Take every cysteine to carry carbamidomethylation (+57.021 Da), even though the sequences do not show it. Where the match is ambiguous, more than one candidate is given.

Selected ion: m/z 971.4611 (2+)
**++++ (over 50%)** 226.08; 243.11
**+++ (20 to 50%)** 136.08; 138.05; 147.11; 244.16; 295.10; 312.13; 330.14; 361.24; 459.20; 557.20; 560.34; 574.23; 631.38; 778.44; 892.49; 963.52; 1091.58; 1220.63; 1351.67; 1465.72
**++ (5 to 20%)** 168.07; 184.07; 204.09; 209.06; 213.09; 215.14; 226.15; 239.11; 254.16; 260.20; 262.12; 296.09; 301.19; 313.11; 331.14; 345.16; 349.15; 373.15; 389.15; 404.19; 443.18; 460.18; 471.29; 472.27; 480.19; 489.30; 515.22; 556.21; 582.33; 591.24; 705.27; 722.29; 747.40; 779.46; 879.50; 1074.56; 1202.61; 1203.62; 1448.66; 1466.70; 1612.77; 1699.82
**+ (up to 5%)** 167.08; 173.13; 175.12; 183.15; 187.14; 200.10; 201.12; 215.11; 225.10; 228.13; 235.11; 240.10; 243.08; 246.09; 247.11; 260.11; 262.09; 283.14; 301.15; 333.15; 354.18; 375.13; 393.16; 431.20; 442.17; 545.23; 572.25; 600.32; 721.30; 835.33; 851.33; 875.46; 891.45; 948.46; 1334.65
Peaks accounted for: {"y1": 147.11, "y2": 260.20, "y3": 361.24, "y4": 489.30, "y5": 560.34, "y6": 631.38, "y7": 778.44, "y8": 892.49, "y9": 963.52, "y10": 1091.58, "y11": 1220.63, "y12": 1351.67, "y13": 1465.72, "y14": 1612.77, "y15": 1699.82, "b2": 243.11, "b3": 330.14, "b6": 722.29, "b7": 851.33, "y4-H2O": 471.29, "y4-NH3": 472.27, "y8-NH3": 875.46, "y10-NH3": 1074.56, "y11-H2O": 1202.61, "y12-NH3": 1334.65, "b2-H2O": 225.10, "b2-NH3": 226.08, "b3-H2O": 312.13, "b3-NH3": 313.11, "b4-H2O": 459.20, "b4-NH3": 460.18, "b5-NH3": 574.23, "b6-NH3": 705.27, "a2": 215.11, "TL-CO internal": 187.14, "QA internal": 200.10, "TL internal": 215.14, "SF internal": 235.11, "NM internal": 246.09, "FN internal": 262.12, "SFN-H2O internal": 331.14, "ANF internal": 333.15, "SFN internal": 349.15, "NME internal": 375.13, "MEQ internal": 389.15, "FNM internal": 393.16, "ANFA internal": 404.19, "SFNM internal": 480.19}
First choice: NQSFNMEQANFAAQTLK - almost certain, 99%
Modified residues: none
Precursor error: +1.3 ppm
Explained intensity: 68%
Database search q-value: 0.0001
Neutral mass: 1940.908 Da
Order taken from the database: N1-Q2

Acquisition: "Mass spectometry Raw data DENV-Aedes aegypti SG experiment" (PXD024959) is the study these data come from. Species in the dataset: Aedes aegypti and Dengue virus. The peptides come from proteins digested with trypsin.